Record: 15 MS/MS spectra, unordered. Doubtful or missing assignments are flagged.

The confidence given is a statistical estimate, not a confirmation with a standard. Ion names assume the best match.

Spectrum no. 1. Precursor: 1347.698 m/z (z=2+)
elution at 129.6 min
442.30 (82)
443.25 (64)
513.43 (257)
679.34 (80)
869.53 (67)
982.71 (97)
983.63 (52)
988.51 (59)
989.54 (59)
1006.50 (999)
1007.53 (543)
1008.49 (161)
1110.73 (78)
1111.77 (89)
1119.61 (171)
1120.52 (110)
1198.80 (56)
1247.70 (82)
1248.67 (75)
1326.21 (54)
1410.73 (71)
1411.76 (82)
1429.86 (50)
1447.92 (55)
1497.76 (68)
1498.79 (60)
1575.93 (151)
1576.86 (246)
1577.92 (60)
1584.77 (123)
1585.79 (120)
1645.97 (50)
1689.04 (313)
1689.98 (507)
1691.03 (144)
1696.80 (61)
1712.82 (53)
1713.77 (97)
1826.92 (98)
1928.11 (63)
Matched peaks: 679.34 y6+; 1006.50 y9+; 1119.61 y10+; 1247.70 y11+; 1410.73 y12+; 1497.76 y13+; 1584.77 y14+; 1712.82 y15+; 442.30 b2+; 513.43 b3+; 869.53 b7+; 982.71 b8+; 1110.73 b9+; 1447.92 b12+; 1575.93 b13+; 1689.04 b14+; 988.51 y9-H2O+; 989.54 y9-NH3+; 1429.86 b12-H2O+; 983.63 b8+ M+1; 1007.53 y9+ M+1; 1120.52 y10+ M+1; 1248.67 y11+ M+1; 1498.79 y13+ M+1; 1585.79 y14+ M+1
ID: (tmt)-VLAPASTLQSSYQIPTENSMTAR
Confidence: 99%
Chemical formula: C113[13C]4H193N30[15N]O39S
Calculated monoisotopic mass: 2693.3897 Da
Intensity explained: 68%
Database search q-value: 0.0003
Organism: Homo sapiens
Stretches of unproven order: V1-L2, P4-T7, P15-E17, N18-R23

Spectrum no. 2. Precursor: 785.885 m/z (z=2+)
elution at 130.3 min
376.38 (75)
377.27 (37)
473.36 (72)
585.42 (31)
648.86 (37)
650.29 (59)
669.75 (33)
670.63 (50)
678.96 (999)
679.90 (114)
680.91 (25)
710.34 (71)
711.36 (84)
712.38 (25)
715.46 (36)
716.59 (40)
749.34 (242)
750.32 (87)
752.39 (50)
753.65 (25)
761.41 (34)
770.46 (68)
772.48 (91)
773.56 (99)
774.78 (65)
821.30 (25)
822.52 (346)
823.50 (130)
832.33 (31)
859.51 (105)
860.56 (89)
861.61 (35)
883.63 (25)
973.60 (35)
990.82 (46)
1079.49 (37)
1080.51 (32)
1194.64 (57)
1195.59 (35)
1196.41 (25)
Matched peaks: 376.38 y1+; 650.29 y3+; 749.34 y4+; 1079.49 y7+; 1194.64 y8+; 822.52 b5+; 473.36 y2-NH3+; 859.51 y5-H2O+; 750.32 y4+ M+1; 823.50 b5+ M+1; 1080.51 y7+ M+1
ID: (tmt)-M(ox)DSDQVC(cam)NK(tmt)
Confidence: 99%
Chemical formula: C57[13C]8H109N15[15N]2O23S2
Calculated monoisotopic mass: 1569.7533 Da
Intensity explained: 35%
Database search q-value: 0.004
Organism: Homo sapiens
Stretches of unproven order: S3-Q5, C7-N8

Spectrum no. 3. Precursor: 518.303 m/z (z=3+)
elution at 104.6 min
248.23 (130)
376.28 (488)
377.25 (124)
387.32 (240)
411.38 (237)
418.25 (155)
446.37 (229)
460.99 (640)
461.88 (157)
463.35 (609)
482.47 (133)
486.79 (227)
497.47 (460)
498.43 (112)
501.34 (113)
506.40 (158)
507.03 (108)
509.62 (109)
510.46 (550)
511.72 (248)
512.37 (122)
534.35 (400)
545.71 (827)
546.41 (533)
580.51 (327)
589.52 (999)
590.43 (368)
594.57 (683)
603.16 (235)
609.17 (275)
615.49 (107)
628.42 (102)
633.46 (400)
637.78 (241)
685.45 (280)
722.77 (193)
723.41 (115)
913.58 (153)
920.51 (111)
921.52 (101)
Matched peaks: 376.28 y1+; 463.35 y2+; 534.35 y3+; 633.46 y4+; 411.38 b5++; 920.51 b6+; 460.99 b6++; 510.46 b7++; 545.71 b8++; 589.52 b9++; 615.49 y4-H2O+; 501.34 b7-H2O++; 580.51 b9-H2O++; 512.37 p-H2O+++; 377.25 y1+ M+1
ID: (tmt)-GFC(cam)QVVVASK(tmt)
Confidence: 99%
Chemical formula: C64[13C]8H119N15[15N]2O18S
Calculated monoisotopic mass: 1551.8849 Da
Intensity explained: 51%
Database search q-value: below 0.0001
Organism: Homo sapiens
Stretches of unproven order: G1-V5

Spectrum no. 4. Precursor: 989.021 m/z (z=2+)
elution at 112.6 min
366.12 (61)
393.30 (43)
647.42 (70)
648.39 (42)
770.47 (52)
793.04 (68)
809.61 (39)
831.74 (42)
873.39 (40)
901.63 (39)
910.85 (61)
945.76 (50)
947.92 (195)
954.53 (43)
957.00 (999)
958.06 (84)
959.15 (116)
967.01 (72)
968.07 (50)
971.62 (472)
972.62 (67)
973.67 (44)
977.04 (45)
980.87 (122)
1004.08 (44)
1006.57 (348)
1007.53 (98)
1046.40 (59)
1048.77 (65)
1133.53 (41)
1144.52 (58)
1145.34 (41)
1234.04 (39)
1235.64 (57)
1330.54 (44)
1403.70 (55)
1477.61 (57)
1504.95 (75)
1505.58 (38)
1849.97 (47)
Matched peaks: 393.30 y3+; 1006.57 y10+; 1235.64 y12+; 1477.61 y14+; 971.62 b6+; 793.04 b13++; 954.53 b6-NH3+; 980.87 p-NH3++; 972.62 b6+ M+1; 1007.53 y10+ M+1
ID: (tmt)-NRLENDGATALAEAFR
Confidence: 90%
Chemical formula: C81[13C]4H138N25[15N]O28
Calculated monoisotopic mass: 1976.0278 Da
Intensity explained: 34%
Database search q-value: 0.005
Organism: Homo sapiens
Stretches of unproven order: N1-R2, L3-E4, N5-D6, G7-E13, A14-R16

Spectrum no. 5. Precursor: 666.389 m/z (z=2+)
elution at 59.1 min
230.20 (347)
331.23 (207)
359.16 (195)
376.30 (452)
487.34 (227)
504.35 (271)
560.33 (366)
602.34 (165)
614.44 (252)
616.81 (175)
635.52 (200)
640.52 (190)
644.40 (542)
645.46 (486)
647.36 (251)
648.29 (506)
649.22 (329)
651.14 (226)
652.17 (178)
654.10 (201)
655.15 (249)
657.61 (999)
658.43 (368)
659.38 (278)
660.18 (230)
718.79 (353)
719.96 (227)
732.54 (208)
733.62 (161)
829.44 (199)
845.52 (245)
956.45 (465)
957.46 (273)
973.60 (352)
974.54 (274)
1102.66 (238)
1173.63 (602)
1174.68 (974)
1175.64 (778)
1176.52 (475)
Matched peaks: 376.30 y1+; 504.35 y2+; 732.54 y4+; 845.52 y5+; 973.60 y6+; 359.16 b1+; 956.45 b6+; 331.23 a1+; 657.61 p-H2O++; 957.46 b6+ M+1; 974.54 y6+ M+1
ID: (tmt)-EQLNNQK(tmt)
Confidence: 95%
Chemical formula: C51[13C]8H100N14[15N]2O18
Calculated monoisotopic mass: 1330.7611 Da
Intensity explained: 29%
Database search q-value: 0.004
Organism: Homo sapiens
Stretches of unproven order: none

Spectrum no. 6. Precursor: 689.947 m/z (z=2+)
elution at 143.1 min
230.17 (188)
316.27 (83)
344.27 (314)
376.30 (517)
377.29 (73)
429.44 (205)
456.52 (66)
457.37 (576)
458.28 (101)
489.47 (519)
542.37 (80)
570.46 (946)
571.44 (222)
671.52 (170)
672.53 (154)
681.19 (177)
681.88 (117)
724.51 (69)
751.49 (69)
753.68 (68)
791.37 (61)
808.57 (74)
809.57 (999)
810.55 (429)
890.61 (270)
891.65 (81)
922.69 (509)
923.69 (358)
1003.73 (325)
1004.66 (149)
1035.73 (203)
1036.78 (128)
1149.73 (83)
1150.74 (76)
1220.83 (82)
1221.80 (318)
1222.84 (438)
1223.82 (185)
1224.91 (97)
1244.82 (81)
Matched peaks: 376.30 y1+; 489.47 y2+; 923.69 y5+; 1036.78 y6+; 456.52 b2+; 890.61 b5+; 1003.73 b6+; 681.19 p-H2O++; 377.29 y1+ M+1; 891.65 b5+ M+1; 1004.66 b6+ M+1
ID: (tmt)-LLWTFIK(tmt)
Confidence: 35%
Close rivals: (tmt)-IIYRDLK(tmt) 15%; (tmt)-VELYRIK(tmt) 10%; (tmt)-LIWTFLK(tmt) 5%

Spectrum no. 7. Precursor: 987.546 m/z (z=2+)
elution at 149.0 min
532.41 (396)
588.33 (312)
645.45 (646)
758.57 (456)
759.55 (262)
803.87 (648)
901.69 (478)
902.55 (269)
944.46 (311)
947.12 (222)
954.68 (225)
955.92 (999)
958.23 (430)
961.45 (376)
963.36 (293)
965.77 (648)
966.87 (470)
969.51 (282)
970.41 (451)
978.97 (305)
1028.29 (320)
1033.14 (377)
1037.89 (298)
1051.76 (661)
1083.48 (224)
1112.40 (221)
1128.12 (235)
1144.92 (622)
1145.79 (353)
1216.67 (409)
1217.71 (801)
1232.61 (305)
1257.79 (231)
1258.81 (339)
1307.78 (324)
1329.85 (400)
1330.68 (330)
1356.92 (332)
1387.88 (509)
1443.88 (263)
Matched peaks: 588.33 y5+; 901.69 y8+; 1216.67 y10+; 1329.85 y11+; 532.41 b3+; 645.45 b4+; 758.57 b5+; 1257.79 b9+; 978.97 p-H2O++; 759.55 b5+ M+1; 902.55 y8+ M+1; 1330.68 y11+ M+1
ID: (tmt)-SSQLLWEALESLVNR
Confidence: 99%
Chemical formula: C85[13C]4H145N22[15N]O27
Calculated monoisotopic mass: 1973.0785 Da
Intensity explained: 28%
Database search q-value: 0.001
Organism: Homo sapiens
Stretches of unproven order: S1-Q3, W6-E7, A8-L9, S11-R15

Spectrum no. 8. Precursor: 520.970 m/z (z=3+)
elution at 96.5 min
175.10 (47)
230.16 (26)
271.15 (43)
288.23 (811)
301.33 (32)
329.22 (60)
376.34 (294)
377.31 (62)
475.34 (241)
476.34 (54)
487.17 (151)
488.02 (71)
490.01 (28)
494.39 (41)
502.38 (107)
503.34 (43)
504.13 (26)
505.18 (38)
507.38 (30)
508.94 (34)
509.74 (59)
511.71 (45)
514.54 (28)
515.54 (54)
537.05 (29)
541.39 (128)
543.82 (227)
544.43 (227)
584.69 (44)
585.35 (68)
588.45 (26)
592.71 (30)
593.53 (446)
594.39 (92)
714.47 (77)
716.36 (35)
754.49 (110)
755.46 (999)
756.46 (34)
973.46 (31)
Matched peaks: 376.34 y1+; 475.34 y2+; 588.45 y3+; 716.36 b5+; 973.46 b7+; 487.17 b7++; 543.82 b8++; 593.53 b9++; 377.31 y1+ M+1; 476.34 y2+ M+1
ID: (tmt)-DQSGVQELVK(tmt)
Confidence: 90%
Chemical formula: C62[13C]8H119N15[15N]2O22
Calculated monoisotopic mass: 1559.8925 Da
Intensity explained: 31%
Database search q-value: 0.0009
Organism: Homo sapiens
Stretches of unproven order: D1-V5, Q6-E7

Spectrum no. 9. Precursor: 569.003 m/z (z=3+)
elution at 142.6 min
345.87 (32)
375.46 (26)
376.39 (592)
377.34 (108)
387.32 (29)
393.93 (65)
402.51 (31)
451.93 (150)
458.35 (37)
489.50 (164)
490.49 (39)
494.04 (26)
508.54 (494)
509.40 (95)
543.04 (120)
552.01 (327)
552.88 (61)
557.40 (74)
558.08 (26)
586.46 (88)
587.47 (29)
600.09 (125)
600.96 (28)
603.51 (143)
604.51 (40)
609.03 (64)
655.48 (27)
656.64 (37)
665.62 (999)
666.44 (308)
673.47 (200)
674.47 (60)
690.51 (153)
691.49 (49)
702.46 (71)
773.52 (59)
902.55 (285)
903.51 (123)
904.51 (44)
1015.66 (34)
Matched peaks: 376.39 y1+; 489.50 y2+; 603.51 y3+; 690.51 y4+; 345.87 y4++; 402.51 y5++; 458.35 b2+; 702.46 b4+; 773.52 b5+; 387.32 b5++; 902.55 b6+; 451.93 b6++; 1015.66 b7+; 508.54 b7++; 552.01 b8++; 609.03 b9++; 665.62 b10++; 586.46 y3-NH3+; 543.04 b8-H2O++; 600.09 b9-H2O++; 673.47 y4-NH3+ or y10-NH3++; 377.34 y1+ M+1; 490.49 y2+ M+1; 587.47 y3-NH3+ M+1; 604.51 y3+ M+1; 691.49 y4+ M+1; 903.51 b6+ M+1
ID: (tmt)-LDLMAEISNLK(tmt)
Confidence: 99%
Chemical formula: C70[13C]8H135N15[15N]2O22S
Calculated monoisotopic mass: 1703.9897 Da
Intensity explained: 84%
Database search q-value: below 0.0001
Organism: Homo sapiens
Stretches of unproven order: L1-D2, L3-M4

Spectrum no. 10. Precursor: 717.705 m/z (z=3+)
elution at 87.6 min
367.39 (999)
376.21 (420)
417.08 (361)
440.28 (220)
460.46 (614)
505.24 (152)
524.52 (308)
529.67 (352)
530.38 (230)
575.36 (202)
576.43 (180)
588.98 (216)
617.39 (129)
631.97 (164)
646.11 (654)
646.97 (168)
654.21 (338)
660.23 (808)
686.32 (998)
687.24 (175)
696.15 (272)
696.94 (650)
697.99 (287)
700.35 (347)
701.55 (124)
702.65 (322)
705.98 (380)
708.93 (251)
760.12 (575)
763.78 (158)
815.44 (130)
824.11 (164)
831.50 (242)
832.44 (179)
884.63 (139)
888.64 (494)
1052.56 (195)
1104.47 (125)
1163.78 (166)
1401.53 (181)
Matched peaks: 376.21 y1+; 367.39 y2++; 417.08 y3++; 460.46 y4++; 524.52 y5++; 588.98 y6++; 646.11 y7++; 702.65 y8++; 760.12 y9++; 824.11 y10++; 505.24 b4+; 1104.47 b9+; 888.64 b13++; 1401.53 b12-NH3+; 660.23 b11++ or y13+++
ID: (ac)-MEDSQDLNEQSVK(tmt)K(tmt)
Confidence: 99%
Chemical formula: C84[13C]8H153N21[15N]2O33S
Calculated monoisotopic mass: 2150.0931 Da
Intensity explained: 49%
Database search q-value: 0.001
Organism: Homo sapiens
Stretches of unproven order: M1-S4

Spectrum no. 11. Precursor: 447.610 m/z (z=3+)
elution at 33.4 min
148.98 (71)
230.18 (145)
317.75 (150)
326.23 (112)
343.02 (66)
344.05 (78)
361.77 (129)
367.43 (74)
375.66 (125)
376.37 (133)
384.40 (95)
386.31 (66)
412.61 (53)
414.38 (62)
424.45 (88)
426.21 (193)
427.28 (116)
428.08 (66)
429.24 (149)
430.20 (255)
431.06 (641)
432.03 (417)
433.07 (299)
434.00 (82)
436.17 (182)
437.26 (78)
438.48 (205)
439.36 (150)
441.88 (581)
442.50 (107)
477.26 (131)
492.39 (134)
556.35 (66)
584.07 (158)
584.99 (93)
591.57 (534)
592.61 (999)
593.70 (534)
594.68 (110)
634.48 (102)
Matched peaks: 376.37 y1+; 477.26 y2+; 591.57 y3+; 414.38 y5++; 386.31 b1+; 326.23 b3++; 375.66 b4++; 634.48 b3-NH3+; 441.88 p-H2O+++
ID: (tmt)-RQHVNTK(tmt)
Confidence: 99%
Chemical formula: C52[13C]8H103N17[15N]2O15
Calculated monoisotopic mass: 1339.8090 Da
Intensity explained: 24%
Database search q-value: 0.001
Organism: Homo sapiens
Stretches of unproven order: none

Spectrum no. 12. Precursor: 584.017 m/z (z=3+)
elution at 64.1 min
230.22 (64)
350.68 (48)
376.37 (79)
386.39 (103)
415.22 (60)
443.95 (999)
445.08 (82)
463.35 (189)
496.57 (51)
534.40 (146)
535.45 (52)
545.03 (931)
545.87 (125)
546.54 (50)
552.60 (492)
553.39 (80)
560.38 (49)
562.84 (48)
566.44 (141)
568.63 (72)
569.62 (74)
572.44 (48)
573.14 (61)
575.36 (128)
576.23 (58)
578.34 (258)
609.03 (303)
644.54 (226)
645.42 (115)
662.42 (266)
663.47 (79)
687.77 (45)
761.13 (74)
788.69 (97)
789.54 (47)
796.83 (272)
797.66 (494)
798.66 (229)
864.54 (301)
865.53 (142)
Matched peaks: 376.37 y1+; 463.35 y2+; 534.40 y3+; 662.42 y4+; 864.54 y6+; 386.39 b3++; 443.95 b4++; 545.03 b6++; 609.03 b7++; 644.54 b8++; 578.34 p-H2O+++; 535.45 y3+ M+1; 663.47 y4+ M+1; 865.53 y6+ M+1
ID: (tmt)-K(tmt)LADSDQASK(tmt)
Confidence: 99%
Chemical formula: C67[13C]12H135N16[15N]3O24
Calculated monoisotopic mass: 1749.0241 Da
Intensity explained: 57%
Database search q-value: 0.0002
Organism: Homo sapiens
Stretches of unproven order: K1-A3, S5-D6

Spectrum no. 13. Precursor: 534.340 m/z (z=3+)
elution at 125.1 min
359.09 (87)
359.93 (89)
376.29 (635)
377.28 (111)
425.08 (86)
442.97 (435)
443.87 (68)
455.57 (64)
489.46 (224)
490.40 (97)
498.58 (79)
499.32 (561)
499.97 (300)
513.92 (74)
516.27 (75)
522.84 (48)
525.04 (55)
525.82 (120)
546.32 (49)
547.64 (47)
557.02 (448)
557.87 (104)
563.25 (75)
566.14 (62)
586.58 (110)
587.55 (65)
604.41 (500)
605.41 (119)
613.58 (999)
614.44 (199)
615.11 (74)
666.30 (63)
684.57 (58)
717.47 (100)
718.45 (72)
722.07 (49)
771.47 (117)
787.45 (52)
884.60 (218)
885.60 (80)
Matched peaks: 376.29 y1+; 489.46 y2+; 604.41 y3+; 717.47 y4+; 771.47 b6+; 884.60 b7+; 442.97 b7++; 499.32 b8++; 557.02 b9++; 613.58 b10++; 377.28 y1+ M+1; 490.40 y2+ M+1; 605.41 y3+ M+1; 885.60 b7+ M+1
ID: (tmt)-QVVTGGIIDLK(tmt)
Confidence: 99%
Chemical formula: C67[13C]8H131N15[15N]2O20
Calculated monoisotopic mass: 1599.9965 Da
Intensity explained: 68%
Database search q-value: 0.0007
Organism: Homo sapiens
Stretches of unproven order: Q1-G6

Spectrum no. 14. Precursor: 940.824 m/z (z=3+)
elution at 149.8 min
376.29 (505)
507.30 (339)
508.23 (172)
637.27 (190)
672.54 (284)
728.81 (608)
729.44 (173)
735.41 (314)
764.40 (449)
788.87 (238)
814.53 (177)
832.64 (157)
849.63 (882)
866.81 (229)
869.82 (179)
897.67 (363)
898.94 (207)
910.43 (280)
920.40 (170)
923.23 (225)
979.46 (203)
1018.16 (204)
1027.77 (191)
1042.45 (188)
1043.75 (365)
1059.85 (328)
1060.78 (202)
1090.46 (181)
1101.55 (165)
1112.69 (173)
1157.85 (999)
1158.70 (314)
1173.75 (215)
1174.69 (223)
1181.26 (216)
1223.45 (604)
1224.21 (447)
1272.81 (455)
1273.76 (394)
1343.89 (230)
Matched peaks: 376.29 y1+; 507.30 y2+; 735.41 y4+; 1027.77 y6+; 1173.75 b8+; 1272.81 b9+; 1343.89 b10+; 672.54 b10++; 897.67 b14++; 979.46 b15++; 1043.75 b16++; 1157.85 b18++; 1223.45 b19++; 814.53 b5-NH3+; 1042.45 b7-H2O+; 1273.76 b9+ M+1
ID: (tmt)-WNSTLQTLVASYEAYEDLMK(tmt)
Confidence: 90%
Chemical formula: C122[13C]8H200N26[15N]2O39S
Calculated monoisotopic mass: 2819.4457 Da
Intensity explained: 47%
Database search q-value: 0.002
Organism: Homo sapiens
Stretches of unproven order: W1-L8, S11-A14, D17-L18

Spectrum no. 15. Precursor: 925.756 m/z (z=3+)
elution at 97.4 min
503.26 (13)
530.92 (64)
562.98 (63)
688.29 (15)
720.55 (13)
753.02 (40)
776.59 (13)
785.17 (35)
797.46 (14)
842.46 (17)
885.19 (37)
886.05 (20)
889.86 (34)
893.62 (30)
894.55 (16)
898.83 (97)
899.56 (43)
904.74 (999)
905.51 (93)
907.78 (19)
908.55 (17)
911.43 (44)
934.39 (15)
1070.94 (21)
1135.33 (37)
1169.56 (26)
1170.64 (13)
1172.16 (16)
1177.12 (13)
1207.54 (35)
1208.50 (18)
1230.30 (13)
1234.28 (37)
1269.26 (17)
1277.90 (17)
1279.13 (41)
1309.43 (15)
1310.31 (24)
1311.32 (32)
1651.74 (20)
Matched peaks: 562.98 y7++; 785.17 y11++; 1207.54 b9+; 1651.74 b13+; 1070.94 b15++; 1135.33 b16++; 1208.50 b9+ M+1
ID: (tmt)-SQMTQEASDEAEDMK(tmt)EAM(ox)NR
Confidence: 70%
Close rivals: (tmt)-SQMTQEASDEAEDM(ox)K(tmt)EAMNR 20%
Too few site-determining ions to place the modification firmly.
Organism: Homo sapiens

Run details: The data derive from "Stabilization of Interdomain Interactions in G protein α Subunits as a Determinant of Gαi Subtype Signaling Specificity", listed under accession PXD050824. This one is from Homo sapiens. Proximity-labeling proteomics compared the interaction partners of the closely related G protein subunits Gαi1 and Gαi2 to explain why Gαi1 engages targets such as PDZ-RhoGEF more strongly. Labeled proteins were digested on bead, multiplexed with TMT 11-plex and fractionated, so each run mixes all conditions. The enzyme used for digestion was trypsin. The measurements used Orbitrap Fusion as the mass spectrometer and CID for fragmentation. Low-resolution MS/MS; allow 0.5 m/z on fragment masses.